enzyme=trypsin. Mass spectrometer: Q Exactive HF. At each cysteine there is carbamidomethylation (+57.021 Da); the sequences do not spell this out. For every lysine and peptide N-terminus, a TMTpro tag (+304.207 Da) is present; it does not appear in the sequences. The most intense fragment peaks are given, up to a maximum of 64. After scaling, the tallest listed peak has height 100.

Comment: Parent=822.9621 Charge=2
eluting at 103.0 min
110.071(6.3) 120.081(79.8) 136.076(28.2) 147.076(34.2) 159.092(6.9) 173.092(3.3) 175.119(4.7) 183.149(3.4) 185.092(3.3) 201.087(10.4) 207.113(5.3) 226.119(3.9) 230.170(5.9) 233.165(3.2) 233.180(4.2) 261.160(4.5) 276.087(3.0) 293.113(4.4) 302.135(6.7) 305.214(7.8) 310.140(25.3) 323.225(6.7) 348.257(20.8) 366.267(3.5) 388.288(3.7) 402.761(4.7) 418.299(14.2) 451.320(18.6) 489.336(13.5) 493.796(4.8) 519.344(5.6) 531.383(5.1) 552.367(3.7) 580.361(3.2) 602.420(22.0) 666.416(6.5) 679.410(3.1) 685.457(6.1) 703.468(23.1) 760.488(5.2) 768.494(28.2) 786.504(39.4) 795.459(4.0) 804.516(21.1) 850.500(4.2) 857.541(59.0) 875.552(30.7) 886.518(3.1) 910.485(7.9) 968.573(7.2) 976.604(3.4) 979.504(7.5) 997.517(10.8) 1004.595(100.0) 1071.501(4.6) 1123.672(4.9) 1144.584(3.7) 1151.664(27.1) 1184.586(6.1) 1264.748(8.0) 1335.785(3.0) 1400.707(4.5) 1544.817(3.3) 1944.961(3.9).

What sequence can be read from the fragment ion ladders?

The precursor is at m/z 822.9621, its charge is 2+, and its neutral mass is 1643.910 Da.

The b series goes from the N-terminus, and its starting value is a proton (1.007):
b1 418.299: +417.292 = L/I with the terminal +304.21
b2 489.336: +71.037 = A
b3 602.420: +113.084 = L/I
b4 703.468: +101.048 = T
b5 804.516: +101.048 = T
b6 875.552: +71.036 = A
b7 1004.595: +129.043 = E
b8 1151.664: +147.069 = F
b9 1264.748: +113.084 = L/I
b10 1335.785: +71.037 = A
Between the last b ion and the whole peptide (MH+ - H2O): 291.12 = tentatively Q + Y, order unknown

Reading, N- to C-terminus: LALTTAEFLA(291.12 Da) (unresolved stretches are given as masses). Leu and Ile weigh the same, so both are written L.

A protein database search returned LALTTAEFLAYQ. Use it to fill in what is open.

291.12: YQ, 291.122 by calculation
Total: 1643.910 Da calculated, 1643.910 Da from the precursor.

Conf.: high
Peak identities:
m/z 120.081: imm(F)
m/z 136.076: imm(Y)
m/z 147.076: y1
m/z 173.092: internal TA
m/z 201.087: internal AE
m/z 233.165: internal FL-CO
m/z 261.160: internal FL
m/z 293.113: y2-NH3
m/z 302.135: internal TAE
m/z 305.214: cleaved tag
m/z 310.140: y2
m/z 418.299: b1
m/z 489.336: b2
m/z 602.420: b3
m/z 685.457: b4-H2O
m/z 703.468: b4
m/z 786.504: b5-H2O
m/z 804.516: b5
m/z 857.541: b6-H2O
m/z 875.552: b6
m/z 976.604: a7
m/z 1004.595: b7
m/z 1123.672: a8
m/z 1151.664: b8
m/z 1264.748: b9
m/z 1335.785: b10